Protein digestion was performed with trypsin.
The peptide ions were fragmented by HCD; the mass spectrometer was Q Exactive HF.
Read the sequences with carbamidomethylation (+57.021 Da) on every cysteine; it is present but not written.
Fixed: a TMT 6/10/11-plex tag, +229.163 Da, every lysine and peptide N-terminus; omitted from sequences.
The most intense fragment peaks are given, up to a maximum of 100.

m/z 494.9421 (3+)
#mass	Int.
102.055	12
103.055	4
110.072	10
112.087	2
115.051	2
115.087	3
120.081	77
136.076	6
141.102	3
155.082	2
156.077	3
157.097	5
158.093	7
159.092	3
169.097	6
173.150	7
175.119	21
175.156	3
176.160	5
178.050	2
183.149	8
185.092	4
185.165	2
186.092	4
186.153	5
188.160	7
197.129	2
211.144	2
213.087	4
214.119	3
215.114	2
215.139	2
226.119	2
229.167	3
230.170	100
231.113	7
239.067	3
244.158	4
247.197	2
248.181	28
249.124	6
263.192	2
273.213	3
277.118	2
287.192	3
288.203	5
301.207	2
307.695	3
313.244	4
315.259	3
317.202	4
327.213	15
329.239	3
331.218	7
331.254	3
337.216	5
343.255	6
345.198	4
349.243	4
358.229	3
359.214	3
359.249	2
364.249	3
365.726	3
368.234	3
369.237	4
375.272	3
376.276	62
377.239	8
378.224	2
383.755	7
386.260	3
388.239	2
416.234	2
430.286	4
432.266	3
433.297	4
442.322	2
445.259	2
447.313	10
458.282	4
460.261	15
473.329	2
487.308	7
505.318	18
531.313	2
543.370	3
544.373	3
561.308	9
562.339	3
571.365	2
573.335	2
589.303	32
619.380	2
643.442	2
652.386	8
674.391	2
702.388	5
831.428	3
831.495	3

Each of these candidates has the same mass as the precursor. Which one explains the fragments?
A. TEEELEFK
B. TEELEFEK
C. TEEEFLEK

The answer is TEELEFEK, option B. Matched b and y fragment ions: 6 for A, 8 for B and 5 for C.

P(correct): 99%
Fragment matches:
102.055 immonium E
120.081 immonium F
230.170 cleaved tag
244.158 y2-H2O++
331.218 b1+
359.249 y1-NH3+
376.276 y1+
432.266 a2+
460.261 b2+
487.308 y2-H2O+
505.318 y2+
561.308 a3+
589.303 b3+
652.386 y3+
674.391 a4+
702.388 b4+
831.428 b5+